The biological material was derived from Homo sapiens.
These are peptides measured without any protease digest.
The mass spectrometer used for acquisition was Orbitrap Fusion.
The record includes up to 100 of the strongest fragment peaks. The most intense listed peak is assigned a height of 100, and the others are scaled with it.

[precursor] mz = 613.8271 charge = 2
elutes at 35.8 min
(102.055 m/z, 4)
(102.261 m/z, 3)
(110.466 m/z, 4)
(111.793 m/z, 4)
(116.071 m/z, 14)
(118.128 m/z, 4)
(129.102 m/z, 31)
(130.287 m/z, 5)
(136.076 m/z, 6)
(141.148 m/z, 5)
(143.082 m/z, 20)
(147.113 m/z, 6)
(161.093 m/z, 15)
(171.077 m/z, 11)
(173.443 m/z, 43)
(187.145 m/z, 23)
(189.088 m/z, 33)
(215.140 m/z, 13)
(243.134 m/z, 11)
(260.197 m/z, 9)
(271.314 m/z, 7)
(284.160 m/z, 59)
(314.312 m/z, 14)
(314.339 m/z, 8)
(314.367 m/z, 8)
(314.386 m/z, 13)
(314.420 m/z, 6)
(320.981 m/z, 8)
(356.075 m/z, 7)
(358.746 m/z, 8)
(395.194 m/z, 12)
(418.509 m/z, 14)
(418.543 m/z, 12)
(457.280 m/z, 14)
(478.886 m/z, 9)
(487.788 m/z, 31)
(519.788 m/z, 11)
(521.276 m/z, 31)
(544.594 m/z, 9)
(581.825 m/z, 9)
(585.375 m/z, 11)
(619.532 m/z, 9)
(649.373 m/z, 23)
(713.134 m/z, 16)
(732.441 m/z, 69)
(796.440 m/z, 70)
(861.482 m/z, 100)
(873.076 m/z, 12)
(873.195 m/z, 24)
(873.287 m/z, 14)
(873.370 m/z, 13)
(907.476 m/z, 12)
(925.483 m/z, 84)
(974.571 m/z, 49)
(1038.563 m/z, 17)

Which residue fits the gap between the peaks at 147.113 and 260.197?
A difference of 113.084 is observed; it matches leucine or isoleucine (L/I), residue mass 113.084.

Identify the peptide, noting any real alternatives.
STIEFKNM[+15.9949]LK - 0.99

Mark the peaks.
147.11 y1, 260.20 y2, 521.28 y4, 649.37 y5, 796.44 y6, 925.48 y7, 1038.56 y8, 519.79 y8 2+, 189.09 b2, 129.10 y1-H2O, 457.28 y4-CH4SO, 585.38 y5-CH4SO, 732.44 y6-CH4SO, 861.48 y7-CH4SO, 907.48 y7-H2O, 974.57 y8-CH4SO, 487.79 y8-CH4SO 2+, 171.08 b2-H2O, 284.16 b3-H2O, 161.09 a2, 581.83 precursor-CH4SO 2+, 102.06 imm E